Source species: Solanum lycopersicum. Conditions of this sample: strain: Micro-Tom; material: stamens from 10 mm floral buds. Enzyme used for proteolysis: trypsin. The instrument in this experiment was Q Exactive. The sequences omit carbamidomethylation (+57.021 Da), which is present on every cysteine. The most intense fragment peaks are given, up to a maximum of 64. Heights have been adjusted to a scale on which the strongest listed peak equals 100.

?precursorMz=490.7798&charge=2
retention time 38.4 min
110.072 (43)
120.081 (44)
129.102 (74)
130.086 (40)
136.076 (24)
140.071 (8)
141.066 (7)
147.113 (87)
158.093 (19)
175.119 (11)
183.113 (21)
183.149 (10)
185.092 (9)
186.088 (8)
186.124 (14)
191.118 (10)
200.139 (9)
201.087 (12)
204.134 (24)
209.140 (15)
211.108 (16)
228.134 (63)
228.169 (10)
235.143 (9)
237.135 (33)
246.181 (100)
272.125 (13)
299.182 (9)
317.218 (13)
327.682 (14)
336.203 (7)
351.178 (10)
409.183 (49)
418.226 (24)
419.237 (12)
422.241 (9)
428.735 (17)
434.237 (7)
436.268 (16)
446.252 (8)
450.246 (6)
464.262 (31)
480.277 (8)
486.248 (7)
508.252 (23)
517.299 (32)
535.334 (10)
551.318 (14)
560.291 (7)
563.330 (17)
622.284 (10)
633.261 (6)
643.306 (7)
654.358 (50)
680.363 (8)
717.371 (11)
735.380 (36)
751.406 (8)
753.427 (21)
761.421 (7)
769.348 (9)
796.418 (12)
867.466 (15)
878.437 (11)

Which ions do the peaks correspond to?
147.113 (y_1), 246.181 (y_2), 418.226 (y_4), 517.299 (y_5), 654.358 (y_6), 327.682 (y_6(2+)), 753.427 (y_7), 867.466 (y_8), 434.237 (y_8(2+)), 228.134 (b_2), 464.262 (b_4), 563.330 (b_5), 735.380 (b_7), 129.102 (y_1-H2O), 130.086 (y_1-NH3), 228.169 (y_2-H2O), 211.108 (b_2-NH3), 446.252 (b_4-H2O), 717.371 (b_7-H2O), 200.139 (a_2), 436.268 (a_4), 535.334 (a_5), 209.140 (int. VH-CO), 237.135 (int. VH), 272.125 (int. VGD), 336.203 (int. VHV), 351.178 (int. NVH), 409.183 (int. HVGD), 450.246 (int. NVHV), 110.072 (H immonium)

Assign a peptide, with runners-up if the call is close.
LNVHVGDVK (prob. 99%)

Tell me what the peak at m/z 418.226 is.
m/z 418.226 is identified as y_4, representing the last 4 residues (GDVK), charge 1+.

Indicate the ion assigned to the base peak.
mz=246.181; ion=y_2; description=the last 2 residues (VK), charge 1+

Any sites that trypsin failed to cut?
No, none.

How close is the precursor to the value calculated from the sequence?
Referenced to the computed m/z of 490.7798, the error is 0.0 ppm.